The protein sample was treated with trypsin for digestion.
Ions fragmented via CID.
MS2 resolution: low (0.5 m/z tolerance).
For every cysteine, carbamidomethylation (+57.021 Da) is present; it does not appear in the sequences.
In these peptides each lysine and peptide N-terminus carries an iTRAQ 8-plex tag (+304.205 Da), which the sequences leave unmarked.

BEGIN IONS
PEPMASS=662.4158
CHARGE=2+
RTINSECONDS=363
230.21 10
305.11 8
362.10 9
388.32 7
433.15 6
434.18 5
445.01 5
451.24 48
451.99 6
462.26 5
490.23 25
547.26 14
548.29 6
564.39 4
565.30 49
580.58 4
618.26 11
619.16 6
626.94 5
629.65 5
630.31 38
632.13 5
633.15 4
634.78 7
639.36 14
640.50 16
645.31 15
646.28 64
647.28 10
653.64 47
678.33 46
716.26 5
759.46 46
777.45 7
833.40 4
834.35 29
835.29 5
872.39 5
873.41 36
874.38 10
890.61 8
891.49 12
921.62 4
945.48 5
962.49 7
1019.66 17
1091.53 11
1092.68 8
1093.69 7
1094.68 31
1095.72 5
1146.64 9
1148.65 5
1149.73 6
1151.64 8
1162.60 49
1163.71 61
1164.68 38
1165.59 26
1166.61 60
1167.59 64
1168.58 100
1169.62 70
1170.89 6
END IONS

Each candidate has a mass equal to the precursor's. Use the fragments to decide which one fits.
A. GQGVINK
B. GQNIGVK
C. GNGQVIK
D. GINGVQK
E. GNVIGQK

A
Matched b and y ions stand at 12 for A, 6 for B, 5 for C, 6 for D and 4 for E.

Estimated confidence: 99%
Interpreted peaks: b1 at 362.10, y1-H2O at 433.15, y1 at 451.24, a2 at 462.26, b2 at 490.23, b3 at 547.26, y2 at 565.30, a4 at 618.26, b4 at 646.28, b4 13C at 647.28, p-H2O^2 at 653.64, y3 at 678.33, b5 at 759.46, y4 at 777.45, y5 at 834.35, y5 13C at 835.29, b6 at 873.41, b6 13C at 874.38, y6-NH3 at 945.48, y6 at 962.49